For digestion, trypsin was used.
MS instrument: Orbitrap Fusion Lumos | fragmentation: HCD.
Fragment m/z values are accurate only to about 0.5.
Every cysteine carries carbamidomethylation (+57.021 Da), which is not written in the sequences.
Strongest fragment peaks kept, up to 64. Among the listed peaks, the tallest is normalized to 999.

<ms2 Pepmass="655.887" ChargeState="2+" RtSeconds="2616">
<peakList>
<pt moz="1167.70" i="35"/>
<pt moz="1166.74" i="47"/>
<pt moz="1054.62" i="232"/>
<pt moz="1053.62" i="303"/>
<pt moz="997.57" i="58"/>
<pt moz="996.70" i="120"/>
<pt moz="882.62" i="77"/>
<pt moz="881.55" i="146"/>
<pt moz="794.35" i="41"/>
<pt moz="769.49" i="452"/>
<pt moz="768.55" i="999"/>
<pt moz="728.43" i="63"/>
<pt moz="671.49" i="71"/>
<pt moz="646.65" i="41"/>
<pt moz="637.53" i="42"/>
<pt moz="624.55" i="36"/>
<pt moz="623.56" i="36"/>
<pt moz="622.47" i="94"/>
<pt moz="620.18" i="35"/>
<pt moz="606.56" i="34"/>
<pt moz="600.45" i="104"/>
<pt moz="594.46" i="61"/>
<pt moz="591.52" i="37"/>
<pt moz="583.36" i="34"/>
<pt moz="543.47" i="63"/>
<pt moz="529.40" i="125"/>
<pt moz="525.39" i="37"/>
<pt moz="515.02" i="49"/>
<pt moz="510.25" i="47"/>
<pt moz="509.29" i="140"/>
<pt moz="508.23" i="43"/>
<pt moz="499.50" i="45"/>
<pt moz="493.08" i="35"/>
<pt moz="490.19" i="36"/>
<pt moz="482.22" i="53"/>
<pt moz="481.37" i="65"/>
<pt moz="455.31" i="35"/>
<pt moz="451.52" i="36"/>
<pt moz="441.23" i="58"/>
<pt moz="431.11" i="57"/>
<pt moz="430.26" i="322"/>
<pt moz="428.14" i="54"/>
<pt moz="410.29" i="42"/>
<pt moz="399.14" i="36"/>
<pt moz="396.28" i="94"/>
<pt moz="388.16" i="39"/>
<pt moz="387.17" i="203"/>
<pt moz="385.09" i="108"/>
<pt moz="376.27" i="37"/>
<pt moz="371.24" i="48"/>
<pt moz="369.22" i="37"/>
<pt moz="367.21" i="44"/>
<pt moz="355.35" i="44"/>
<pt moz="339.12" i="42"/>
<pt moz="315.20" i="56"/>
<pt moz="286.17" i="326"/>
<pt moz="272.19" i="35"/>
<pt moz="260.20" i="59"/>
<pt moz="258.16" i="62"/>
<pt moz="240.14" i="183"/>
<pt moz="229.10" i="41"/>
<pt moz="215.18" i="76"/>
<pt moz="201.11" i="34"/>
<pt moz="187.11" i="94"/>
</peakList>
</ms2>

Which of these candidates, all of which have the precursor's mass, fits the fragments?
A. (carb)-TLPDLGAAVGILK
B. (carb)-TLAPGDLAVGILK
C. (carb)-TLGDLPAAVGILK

C. b and y ions that find a matching peak: 12 for A, 9 for B and 16 for C.

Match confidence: fairly high
Fragment assignments: 240.14 [b_2-H2O], 258.16 [b_2], 260.20 [y_2], 315.20 [b_3], 355.35 [y_3-H2O], 385.09 [y_8++], 430.26 [b_4 or y_4], 525.39 [b_5-H2O], 529.40 [y_5], 600.45 [y_6], 622.47 [b_6-H2O], 623.56 [b_6-H2O isotope], 671.49 [y_7], 768.55 [y_8], 769.49 [y_8 isotope], 881.55 [b_9 or y_9], 996.70 [y_10], 997.57 [y_10 isotope], 1053.62 [y_11], 1054.62 [y_11 isotope], 1166.74 [y_12], 1167.70 [y_12 isotope]